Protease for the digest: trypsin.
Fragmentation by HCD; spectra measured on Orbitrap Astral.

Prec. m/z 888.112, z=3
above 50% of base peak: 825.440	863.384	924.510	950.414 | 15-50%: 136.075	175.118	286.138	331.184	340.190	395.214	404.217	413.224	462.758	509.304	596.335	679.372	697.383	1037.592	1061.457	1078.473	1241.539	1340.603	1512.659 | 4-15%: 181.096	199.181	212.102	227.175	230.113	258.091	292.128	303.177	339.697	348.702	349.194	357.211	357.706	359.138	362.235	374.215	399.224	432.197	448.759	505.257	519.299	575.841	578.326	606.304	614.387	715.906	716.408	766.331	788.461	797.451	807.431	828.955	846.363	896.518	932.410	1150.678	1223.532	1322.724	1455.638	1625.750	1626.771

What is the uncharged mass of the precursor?
2661.314 Da. Working: subtract the proton mass 1.00728 from the m/z, then multiply by 3.

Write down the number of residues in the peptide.
A total of 21 residues.

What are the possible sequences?
  (+304.21)-GFSTQVLLGDVYQSPC(+57.02)TMAQR	almost certain

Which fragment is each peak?
136.08 Y immonium; 175.12 y1; 199.18 int. LL-CO; 212.10 int. TQ-H2O; 227.18 int. LL; 230.11 int. TQ; 258.09 int. PC(+57.02); 286.14 int. LGD; 292.13 int. YQ; 303.18 y2; 359.14 int. PC(+57.02)T; 362.24 b1; 374.22 y3; 399.22 int. LLGD; 432.20 y7^2+; 505.26 y4; 509.30 b2; 578.33 b3-H2O; 596.34 b3; 606.30 y5; 679.37 b4-H2O; 697.38 b4; 766.33 y6; 797.45 a5; 807.43 b5-H2O; 825.44 b5; 846.36 y7-NH3; 863.38 y7; 896.52 a6; 924.51 b6; 932.41 y8-H2O; 950.41 y8; 1037.59 b7; 1061.46 y9-NH3; 1078.47 y9; 1150.68 b8; 1223.53 y10-H2O; 1241.54 y10; 1322.72 b10; 1340.60 y11; 1455.64 y12; 1512.66 y13; 1625.75 y14

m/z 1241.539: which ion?
That peak, m/z 1241.539, is y10: the last 10 residues (YQSPCTMAQR), charge 1+.

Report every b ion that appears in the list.
b1, b2, b3, b4, b5, b6, b7, b8 and b10.

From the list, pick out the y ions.
y1, y2, y3, y4, y5, y6, y7, y8, y9, y10, y11, y12, y13 and y14.